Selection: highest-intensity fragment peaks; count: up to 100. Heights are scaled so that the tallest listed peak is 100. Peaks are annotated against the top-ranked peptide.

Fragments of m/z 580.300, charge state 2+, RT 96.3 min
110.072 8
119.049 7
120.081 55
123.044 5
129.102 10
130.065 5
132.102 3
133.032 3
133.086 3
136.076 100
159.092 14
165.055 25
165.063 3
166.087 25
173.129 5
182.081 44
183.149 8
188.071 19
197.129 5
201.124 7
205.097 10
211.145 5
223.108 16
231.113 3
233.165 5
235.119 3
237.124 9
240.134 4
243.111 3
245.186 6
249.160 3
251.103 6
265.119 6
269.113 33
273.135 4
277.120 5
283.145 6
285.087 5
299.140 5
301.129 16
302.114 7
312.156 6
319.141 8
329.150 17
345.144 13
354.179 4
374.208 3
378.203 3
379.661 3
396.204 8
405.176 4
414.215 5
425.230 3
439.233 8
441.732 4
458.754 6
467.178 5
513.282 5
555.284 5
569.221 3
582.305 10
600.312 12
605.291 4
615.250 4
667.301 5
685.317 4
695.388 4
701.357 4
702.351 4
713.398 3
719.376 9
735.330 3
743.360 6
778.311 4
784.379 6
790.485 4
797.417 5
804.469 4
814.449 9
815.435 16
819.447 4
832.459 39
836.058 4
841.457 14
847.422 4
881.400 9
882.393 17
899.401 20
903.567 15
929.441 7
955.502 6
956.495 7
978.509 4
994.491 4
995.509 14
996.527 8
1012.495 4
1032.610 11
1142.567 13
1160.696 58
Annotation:
136.076 → immonium Y
301.129 → b2
841.457 → b7
159.092 → immonium W
600.312 → b5
582.305 → b5-H2O
205.097 → y1
319.141 → y2
396.204 → b3-H2O
110.072 → immonium H
302.114 → y2-NH3
955.502 → b8
414.215 → b3
513.282 → b4
273.135 → a2
695.388 → b6-H2O
713.398 → b6
ID: HYLVSLQNW [near certain]
Modifications: none; Monoisotopic mass: 1158.5822 Da; Share of listed intensity explained: 23%; Organism: Homo sapiens; Neutral mass: 1158.585 Da; Order not fixed by the main ion series: H1-Y2

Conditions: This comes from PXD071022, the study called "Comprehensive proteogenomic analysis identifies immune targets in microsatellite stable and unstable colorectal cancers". Taxon: Homo sapiens. Frozen tumour tissue was homogenised and lysed in CHAPS. MHC I complexes were immunoprecipitated with W6/32, eluted with acid and peptides desalted on C18 stage tips. Runs used a nanoLC Aurora 25 cm C18 column with a 106 min gradient on an Orbitrap Ascend in DDA mode. The peptides were measured without protease digestion. Which instrument? Orbitrap Ascend.